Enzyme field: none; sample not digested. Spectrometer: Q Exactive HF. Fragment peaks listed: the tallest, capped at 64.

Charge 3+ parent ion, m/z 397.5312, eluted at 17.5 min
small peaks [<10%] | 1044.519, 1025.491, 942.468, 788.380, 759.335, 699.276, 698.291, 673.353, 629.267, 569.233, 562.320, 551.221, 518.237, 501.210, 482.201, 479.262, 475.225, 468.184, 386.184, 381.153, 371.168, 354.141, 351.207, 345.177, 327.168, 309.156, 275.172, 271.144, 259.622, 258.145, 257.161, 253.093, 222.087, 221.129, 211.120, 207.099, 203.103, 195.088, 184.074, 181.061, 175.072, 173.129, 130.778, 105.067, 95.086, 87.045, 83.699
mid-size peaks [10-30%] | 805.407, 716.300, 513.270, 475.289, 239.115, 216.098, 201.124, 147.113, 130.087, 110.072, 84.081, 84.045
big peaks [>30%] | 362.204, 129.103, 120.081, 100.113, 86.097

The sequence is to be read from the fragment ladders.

With a charge of 3+, the precursor at m/z 397.5312 amounts to 1189.572 Da as a neutral molecule.

y ions read from the C-terminal end; the starting point is water plus a proton (19.018):
y1 147.113: +128.095 = K
y2 275.172: +128.059 = Q
y3 362.204: +87.032 = S
y4 475.289: +113.085 = L/I
y5 562.320: +87.031 = S
y7 805.407: +243.087 = a gap that could be D + Q, or E + N, or G + W
y8 942.468: +137.061 = H
Delta (MH+ - last y): 248.11 = a gap that could be F + T

Start at 1.007 (a proton) and follow the b series from the N-terminus:
b(n) 386.184: +385.177 = a gap that this step does not resolve
b(n) 501.210: +115.026 = D
b(n) 629.267: +128.057 = Q
b(n) 716.300: +87.033 = S

The steps fix {248.11}HDQSLSQK, where a mass stands for residues that they leave open. L = Leu or Ile.

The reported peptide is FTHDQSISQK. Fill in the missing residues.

248.11: FT, 248.116 by calculation
Calculated mass 1189.573 Da; observed 1189.572 Da.

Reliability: near certain, 99%
Explained peaks: immonium Q-NH3 84.045; immonium K-NH3 84.081; immonium L/I 86.097; immonium H 110.072; immonium F 120.081; y1-H2O 129.103; y1-NH3 130.087; y1 147.113; int. SI-CO 173.129; int. SI 201.124; int. TH-CO 211.120; int. QS 216.098; a2 221.129; int. TH 239.115; int. HD 253.093; y2-H2O 257.161; y2-NH3 258.145; y2 275.172; y3-NH3 345.177; int. THD 354.141; y3 362.204; int. HDQ 381.153; b3 386.184; int. HDQS 468.184; y4 475.289; int. THDQ 482.201; b4 501.210; y5 562.320; b5 629.267; y6-NH3 673.353; b6-H2O 698.291; b6-NH3 699.276; b6 716.300; y7-NH3 788.380; y7 805.407; y8 942.468